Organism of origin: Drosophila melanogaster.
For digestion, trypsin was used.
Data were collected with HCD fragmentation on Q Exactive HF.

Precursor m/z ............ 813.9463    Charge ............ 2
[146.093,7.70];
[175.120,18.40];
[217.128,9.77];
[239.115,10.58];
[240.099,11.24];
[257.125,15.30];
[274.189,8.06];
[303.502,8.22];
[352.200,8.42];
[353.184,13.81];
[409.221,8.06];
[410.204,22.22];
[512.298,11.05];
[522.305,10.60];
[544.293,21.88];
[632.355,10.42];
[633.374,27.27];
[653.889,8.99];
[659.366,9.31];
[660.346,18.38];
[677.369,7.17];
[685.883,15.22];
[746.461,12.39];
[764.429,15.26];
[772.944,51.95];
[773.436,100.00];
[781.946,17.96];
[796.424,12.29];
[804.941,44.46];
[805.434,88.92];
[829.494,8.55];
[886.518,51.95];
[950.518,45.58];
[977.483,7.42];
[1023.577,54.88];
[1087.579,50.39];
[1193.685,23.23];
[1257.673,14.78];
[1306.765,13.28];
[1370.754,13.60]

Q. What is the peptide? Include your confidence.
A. QQLGIHGM[Oxidation]LPYVVR (confidence 0.99)

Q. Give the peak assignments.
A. precursor-NH3^2 805.434, y9-CH4SO 1023.577, y8-CH4SO 886.518, y9 1087.579, y8 950.518, precursor-H2O^2 804.941, y5 633.374, y11-CH4SO 1193.685, b4-NH3 410.204, y9^2 544.293, y1 175.120, b6-NH3 660.346, precursor-CH4SO^2 781.946, b2 257.125, y12^2 685.883, y11 1257.673, b3-NH3 353.184, y12 1370.754, y12-CH4SO 1306.765, y6 746.461, b2-NH3 240.099, b5-H2O 522.305, b2-H2O 239.115, b6-H2O 659.366, y12-CH4SO^2 653.889, y7-CH4SO 829.494, b3-H2O 352.200, b4-H2O 409.221, y2 274.189, b9-NH3 977.483, b6 677.369

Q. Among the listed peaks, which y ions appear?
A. y1, y2, y5, y6, y8, y9, y11 and y12.